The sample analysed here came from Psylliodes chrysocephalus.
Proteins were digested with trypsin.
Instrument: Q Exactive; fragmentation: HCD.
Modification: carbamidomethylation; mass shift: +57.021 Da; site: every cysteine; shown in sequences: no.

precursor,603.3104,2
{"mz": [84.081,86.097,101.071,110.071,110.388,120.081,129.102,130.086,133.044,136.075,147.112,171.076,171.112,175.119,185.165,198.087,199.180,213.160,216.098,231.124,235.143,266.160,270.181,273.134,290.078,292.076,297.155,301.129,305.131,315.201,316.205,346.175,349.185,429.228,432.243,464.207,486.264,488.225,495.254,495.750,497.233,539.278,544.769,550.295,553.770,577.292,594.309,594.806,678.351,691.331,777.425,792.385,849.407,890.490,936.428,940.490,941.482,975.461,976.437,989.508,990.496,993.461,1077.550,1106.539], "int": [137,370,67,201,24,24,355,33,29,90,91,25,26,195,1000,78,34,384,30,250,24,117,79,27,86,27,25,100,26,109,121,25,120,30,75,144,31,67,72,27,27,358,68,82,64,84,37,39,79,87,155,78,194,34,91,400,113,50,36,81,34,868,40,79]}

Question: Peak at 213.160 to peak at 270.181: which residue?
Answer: The residue mass of glycine (G) is 57.021, which matches the gap of 57.021.

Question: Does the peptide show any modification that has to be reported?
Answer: No modifications to list.

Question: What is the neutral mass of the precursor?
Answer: That works out to 1204.606 Da: (m/z − 1.00728) × 2.

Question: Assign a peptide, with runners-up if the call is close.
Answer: VLGSGTNLDSSR
ID confidence: 99%

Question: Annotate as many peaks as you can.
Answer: Imm-L/I 86.097, int. LG 171.112, y1+ 175.119, a2+ 185.165, int. TN-H2O 198.087, b2+ 213.160, int. TN 216.098, b3+ 270.181, y6++ 346.175, y3+ 349.185, y4+ 464.207, y10-H2O++ 488.225, y10++ 497.233, y11-H2O++ 544.769, y11++ 553.770, y5+ 577.292, precursor-H2O++ 594.309, precursor-NH3++ 594.806, y6+ 691.331, y7+ 792.385, y8+ 849.407, y9+ 936.428, y10-H2O+ 975.461, y10-NH3+ 976.437, y10+ 993.461, y11+ 1106.539

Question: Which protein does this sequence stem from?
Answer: L-lactate dehydrogenase (PSYICH_LOCUS1079, A0A9P0CBB3), residues 158 to 169.

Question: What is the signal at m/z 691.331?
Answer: The signal at m/z 691.331 is annotated y6+: the last 6 residues (NLDSSR), charge 1+.

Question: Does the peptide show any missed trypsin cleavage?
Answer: Zero missed sites.

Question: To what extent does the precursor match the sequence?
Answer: The calculated m/z is 603.3097, so the error is +1.2 ppm.